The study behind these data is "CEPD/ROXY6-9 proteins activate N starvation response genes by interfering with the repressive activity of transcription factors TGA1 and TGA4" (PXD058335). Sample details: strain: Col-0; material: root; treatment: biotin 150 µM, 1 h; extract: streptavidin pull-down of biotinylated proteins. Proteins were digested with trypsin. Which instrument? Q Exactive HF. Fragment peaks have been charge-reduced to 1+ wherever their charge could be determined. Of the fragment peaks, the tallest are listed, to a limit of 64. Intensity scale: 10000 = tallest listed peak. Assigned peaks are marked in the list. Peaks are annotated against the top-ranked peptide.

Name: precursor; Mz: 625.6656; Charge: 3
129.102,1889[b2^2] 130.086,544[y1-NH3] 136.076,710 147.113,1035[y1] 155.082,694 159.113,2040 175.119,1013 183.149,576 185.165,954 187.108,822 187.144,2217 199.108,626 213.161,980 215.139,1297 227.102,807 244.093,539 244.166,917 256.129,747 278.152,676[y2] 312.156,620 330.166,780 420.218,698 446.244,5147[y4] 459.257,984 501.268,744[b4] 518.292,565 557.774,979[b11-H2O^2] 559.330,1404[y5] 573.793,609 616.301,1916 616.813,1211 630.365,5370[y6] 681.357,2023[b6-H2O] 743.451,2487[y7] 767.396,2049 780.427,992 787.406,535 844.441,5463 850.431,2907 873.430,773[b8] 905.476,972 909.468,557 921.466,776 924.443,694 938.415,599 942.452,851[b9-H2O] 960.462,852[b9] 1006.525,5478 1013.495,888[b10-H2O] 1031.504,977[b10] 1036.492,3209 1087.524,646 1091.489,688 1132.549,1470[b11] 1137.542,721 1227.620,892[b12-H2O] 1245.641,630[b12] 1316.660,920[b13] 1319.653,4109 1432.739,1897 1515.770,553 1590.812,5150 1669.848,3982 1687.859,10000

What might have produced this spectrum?
KKEDPTSSSATLALPAMK
Match confidence: confident
Lower-ranked matches: n/a

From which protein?
Probable transcription factor At1g61730 (At1g61730, Q9SYA9), residues 106 to 123 (shared; other genes: 1).